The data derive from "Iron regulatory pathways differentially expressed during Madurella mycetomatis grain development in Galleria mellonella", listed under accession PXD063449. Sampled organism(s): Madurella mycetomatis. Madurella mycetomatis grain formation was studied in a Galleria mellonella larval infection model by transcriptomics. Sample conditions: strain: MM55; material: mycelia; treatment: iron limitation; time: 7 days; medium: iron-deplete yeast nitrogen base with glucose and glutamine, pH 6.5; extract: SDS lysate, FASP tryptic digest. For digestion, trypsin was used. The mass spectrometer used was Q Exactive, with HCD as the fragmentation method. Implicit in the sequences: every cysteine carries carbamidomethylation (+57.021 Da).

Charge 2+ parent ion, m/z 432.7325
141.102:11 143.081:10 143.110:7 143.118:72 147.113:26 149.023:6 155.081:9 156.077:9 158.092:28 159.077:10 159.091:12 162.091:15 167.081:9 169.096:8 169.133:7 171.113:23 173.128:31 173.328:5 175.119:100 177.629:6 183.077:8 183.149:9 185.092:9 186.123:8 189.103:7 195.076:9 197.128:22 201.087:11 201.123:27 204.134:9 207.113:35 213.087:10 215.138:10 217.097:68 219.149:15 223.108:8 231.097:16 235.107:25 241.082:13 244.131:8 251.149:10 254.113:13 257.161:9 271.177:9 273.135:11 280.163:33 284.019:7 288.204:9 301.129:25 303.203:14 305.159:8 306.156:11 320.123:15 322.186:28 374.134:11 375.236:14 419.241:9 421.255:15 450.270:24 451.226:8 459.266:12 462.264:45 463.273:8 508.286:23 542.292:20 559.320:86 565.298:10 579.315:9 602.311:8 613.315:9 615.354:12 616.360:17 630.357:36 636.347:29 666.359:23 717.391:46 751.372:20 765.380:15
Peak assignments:
mz,ion
175.119,y1+
288.204,y2+
375.236,y3+
462.264,y4+
559.320,y5+
280.163,y5++
630.357,y6+
717.391,y7+
235.107,b2+
158.092,y1-NH3+
271.177,y2-NH3+
542.292,y5-NH3+
217.097,b2-H2O+
207.113,a2+
Peptide: FSAPSSIR
Confidence: 99%
Modified residues: none
Molecular formula: C38H61N11O12
Theoretical neutral mass: 863.4501 Da
Precursor mass error: +0.4 ppm
Bond coverage: 7 of 7
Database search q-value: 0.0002
From protein: KOW domain-containing protein (MMYC01_202025, A0A175WEX7)
Residues: 24-31
Taxon: Madurella mycetomatis
Observed mass: 863.450 Da
Cleavage: one end was not made by the enzyme